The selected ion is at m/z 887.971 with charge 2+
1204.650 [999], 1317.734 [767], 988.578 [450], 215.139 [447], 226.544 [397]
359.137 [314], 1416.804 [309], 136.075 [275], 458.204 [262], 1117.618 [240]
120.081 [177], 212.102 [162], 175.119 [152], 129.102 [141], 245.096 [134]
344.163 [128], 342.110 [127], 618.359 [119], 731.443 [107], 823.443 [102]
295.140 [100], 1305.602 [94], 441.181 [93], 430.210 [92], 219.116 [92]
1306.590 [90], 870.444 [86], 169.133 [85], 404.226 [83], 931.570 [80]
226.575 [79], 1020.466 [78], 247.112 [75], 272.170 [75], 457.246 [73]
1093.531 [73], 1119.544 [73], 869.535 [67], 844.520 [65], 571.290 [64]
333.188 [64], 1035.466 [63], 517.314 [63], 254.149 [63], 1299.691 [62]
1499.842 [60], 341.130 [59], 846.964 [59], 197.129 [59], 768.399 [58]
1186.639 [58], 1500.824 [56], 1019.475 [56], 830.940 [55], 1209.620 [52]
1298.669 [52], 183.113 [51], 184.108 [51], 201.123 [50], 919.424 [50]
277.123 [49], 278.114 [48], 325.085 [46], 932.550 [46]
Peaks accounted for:
175.119	y1+
183.113	internal-IS-H2O
184.108	a2+
197.129	internal-LT-H2O
201.123	internal-IS
212.102	b2+
215.139	internal-LT
219.116	internal-M[Oxidation]V-CO
245.096	internal-PM[Oxidation]
247.112	internal-M[Oxidation]V
295.140	b3-CH4SO+
333.188	y3+
341.130	b3-H2O+
342.110	b3-NH3+
344.163	internal-PM[Oxidation]V
359.137	b3+
404.226	y4+
430.210	a4+
441.181	b4-NH3+
457.246	internal-PM[Oxidation]VI
458.204	b4+
517.314	y5+
571.290	b5+
618.359	y6+
731.443	y7+
830.940	y16++
844.520	y8+
988.578	y10+
1117.618	y11+
1186.639	y12-H2O+
1204.650	y12+
1317.734	y13+
1416.804	y14+
1499.842	y15-CH4SO+
Ranked matches:
  NPM[Oxidation]VISEGSLLTLASAR: very high
Modified residues: oxidation on M3 | Theoretical neutral mass: 1773.9295 Da | Matched intensity: 69% | Bond coverage: 14 of 16 | Organism: Fervidobacterium pennivorans | Order not shown by the fragments: G8-S9, S15-A16

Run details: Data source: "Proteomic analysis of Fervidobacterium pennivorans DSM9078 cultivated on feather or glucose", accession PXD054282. This sample is of Fervidobacterium pennivorans DSM 9078 origin. Sample conditions: strain: DSM 9078; genome: CP003260. Digestion protease: trypsin. Acquisition was done on Orbitrap Exploris 480.